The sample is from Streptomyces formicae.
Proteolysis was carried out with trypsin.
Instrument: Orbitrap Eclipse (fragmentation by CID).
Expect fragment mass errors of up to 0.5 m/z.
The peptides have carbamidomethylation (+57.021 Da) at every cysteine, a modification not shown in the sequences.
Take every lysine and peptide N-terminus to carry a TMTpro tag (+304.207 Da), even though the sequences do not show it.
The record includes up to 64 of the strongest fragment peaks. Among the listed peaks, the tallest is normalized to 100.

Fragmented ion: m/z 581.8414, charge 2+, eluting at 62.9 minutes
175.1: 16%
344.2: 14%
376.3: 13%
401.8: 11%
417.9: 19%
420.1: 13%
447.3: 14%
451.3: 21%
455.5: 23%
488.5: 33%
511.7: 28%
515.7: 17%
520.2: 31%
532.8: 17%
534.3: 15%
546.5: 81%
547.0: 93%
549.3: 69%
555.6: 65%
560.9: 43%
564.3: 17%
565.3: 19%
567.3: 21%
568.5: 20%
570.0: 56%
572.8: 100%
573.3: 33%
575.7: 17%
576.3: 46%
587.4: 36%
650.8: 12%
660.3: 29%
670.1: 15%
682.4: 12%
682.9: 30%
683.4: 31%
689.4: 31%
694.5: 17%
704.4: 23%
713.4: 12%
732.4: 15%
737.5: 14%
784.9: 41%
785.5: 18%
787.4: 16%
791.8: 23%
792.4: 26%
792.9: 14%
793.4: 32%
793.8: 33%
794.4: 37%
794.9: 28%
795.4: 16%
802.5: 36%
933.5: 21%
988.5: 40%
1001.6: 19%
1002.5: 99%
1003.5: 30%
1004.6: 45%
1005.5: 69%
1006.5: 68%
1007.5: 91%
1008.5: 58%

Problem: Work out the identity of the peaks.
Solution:
m/z 175.1: y1
m/z 587.4: y5
m/z 787.4: y7
m/z 376.3: b1
m/z 447.3: b2
m/z 576.3: b3
m/z 689.4: b4
m/z 802.5: b5
m/z 988.5: b7
m/z 344.2: y3-NH3
m/z 572.8: precursor-H2O++

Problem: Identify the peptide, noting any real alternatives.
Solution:
1. AAELLGER	99%

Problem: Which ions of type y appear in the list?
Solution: y1, y5 and y7.

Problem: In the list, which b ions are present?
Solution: b1, b2, b3, b4, b5 and b7.